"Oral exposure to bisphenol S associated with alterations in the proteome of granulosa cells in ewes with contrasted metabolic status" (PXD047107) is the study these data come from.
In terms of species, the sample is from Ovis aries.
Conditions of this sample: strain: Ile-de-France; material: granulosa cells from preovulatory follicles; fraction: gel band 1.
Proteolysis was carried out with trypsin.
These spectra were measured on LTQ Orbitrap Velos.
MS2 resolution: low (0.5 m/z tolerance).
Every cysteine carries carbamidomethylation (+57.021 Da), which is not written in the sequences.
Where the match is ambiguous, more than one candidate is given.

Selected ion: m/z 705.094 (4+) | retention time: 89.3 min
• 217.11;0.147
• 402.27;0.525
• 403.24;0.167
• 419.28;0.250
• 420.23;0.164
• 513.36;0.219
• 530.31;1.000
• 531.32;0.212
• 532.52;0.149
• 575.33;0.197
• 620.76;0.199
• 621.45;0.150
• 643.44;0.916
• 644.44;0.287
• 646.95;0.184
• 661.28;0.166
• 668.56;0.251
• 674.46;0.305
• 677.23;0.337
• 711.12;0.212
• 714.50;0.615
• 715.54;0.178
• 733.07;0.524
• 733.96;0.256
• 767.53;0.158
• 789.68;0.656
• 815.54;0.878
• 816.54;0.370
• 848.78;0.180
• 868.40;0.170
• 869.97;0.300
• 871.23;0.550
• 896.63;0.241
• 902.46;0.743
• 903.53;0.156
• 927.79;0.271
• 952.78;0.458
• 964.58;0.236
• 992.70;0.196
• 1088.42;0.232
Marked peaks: 402.27 = y3 +NLR, 530.31 = y4 +Q, 643.44 = y5 +L, 714.50 = y6 +A, 815.54 = y7 +T, 733.07 = y12++, 789.68 = y13++ +L, 927.79 = y15++ +LY, 869.97 = y21+++, 902.46 = y22+++ +P, 964.58 = b8, 620.76 = b10++ +LY, 677.23 = b11++ +L, 952.78 = b15++, 1088.42 = b18++ +VTA, 513.36 = y4-NH3, 668.56 = b11-H2O++, 871.23 = y14++ or b14++, 403.24 = y3 isotope, 531.32 = y4 isotope, 644.44 = y5 isotope, 715.54 = y6 isotope, 816.54 = y7 isotope
Candidate: IPSKM[+15.9949]DFELYLGYEYVTALQNLR with a potassium ion in place of a proton (+37.956 Da) (unlocalised), probability 0.85
Precursor neutral mass: 2816.347 Da